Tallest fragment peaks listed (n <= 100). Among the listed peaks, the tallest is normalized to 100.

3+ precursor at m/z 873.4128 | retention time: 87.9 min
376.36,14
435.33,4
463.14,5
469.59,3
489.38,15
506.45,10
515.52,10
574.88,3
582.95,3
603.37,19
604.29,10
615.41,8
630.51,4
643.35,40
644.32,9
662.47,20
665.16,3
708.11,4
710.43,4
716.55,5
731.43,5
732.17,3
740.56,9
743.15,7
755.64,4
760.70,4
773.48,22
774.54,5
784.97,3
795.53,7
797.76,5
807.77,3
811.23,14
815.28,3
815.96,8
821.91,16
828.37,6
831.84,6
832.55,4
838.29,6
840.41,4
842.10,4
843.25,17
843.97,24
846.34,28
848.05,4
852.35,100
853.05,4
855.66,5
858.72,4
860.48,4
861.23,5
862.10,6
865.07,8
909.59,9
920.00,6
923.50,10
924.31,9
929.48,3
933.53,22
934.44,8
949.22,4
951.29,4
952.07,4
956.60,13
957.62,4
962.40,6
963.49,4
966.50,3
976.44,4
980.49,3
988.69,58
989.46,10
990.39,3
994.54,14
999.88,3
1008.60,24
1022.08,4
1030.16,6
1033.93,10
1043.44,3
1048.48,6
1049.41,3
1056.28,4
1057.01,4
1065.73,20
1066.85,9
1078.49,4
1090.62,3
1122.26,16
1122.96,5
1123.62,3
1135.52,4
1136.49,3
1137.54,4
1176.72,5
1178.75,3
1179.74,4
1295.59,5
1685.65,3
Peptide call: (tmt)-LYHPEC(cam)FM(ox)C(cam)SDC(cam)GLNLK(tmt) (very high, 99%)
Mods: a TMT 6/10/11-plex tag on the N-terminus, carbamidomethylation on C6, oxidation on M8, carbamidomethylation on C9, carbamidomethylation on C12 and a TMT 6/10/11-plex tag on K17
Calculated mass: 2617.2203 Da
Bonds covered: 11 of 16
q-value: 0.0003
Protein: PDZ and LIM domain protein 4 (PDLIM4, P50479)
Stretches of unproven order: L1-H3, E5-C6, F7-M8, S10-D11
Matched peaks: 376.36 y1; 489.38 y2; 603.37 y3; 716.55 y4; 773.48 y5; 933.53 y6; 1135.52 y8; 1295.59 y9; 795.53 y11^2; 988.69 y14^2; 643.35 b3; 740.56 b4; 515.52 b6^2; 662.47 b8^2; 1685.65 b11; 843.25 b11^2; 923.50 b12^2; 1008.60 b14^2; 1065.73 b15^2; 1122.26 b16^2; 615.41 a3; 506.45 b2 or b6-H2O^2; 604.29 y3 13C; 644.32 b3 13C; 774.54 y5 13C; 934.44 y6 13C; 1136.49 y8 13C

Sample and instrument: Sample from Homo sapiens. Conditions of this sample: fraction: 18. Proteolysis was carried out with trypsin. Run on Orbitrap Fusion Lumos, fragmented with CID. Fragment tolerance: 0.5 m/z.